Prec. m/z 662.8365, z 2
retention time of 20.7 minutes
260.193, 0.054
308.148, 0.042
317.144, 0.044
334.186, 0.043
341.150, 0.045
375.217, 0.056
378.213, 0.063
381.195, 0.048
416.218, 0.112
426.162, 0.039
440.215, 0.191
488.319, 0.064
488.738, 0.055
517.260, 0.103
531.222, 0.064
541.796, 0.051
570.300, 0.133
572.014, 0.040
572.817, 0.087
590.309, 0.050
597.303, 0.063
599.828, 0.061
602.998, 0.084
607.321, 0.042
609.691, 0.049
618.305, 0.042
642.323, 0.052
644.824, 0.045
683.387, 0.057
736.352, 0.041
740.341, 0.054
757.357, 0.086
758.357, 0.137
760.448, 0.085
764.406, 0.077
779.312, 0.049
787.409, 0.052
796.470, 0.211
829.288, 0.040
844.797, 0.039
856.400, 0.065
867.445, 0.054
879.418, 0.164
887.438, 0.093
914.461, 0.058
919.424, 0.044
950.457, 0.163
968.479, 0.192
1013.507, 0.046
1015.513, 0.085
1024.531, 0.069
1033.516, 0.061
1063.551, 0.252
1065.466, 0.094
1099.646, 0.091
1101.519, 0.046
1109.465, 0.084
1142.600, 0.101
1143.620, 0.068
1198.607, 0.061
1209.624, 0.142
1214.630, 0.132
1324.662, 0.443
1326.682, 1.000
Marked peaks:
m/z 260.193: y2
m/z 375.217: y3
m/z 867.445: y7
m/z 968.479: y8
m/z 1209.624: y10
m/z 950.457: b8
m/z 1065.466: b9
m/z 1063.551: y9-H2O
m/z 440.215: b4-H2O
Peptide call: DQLTCNKFDLK
Reliability: fairly confident, 90%
Next best: none
Chemical formula: C57H93N15O19S; Precursor error: +6.9 ppm; From protein: Complement C3 (C3, P01024); Location: 1354-1364; Measured neutral mass: 1323.658 Da; Residues whose order the peaks leave open: Q2-L3, C5-F8, L10-K11

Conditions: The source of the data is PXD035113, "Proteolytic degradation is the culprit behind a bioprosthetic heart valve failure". Sampled organism(s): Homo sapiens. Cleaved with trypsin. Instrument of acquisition: maXis.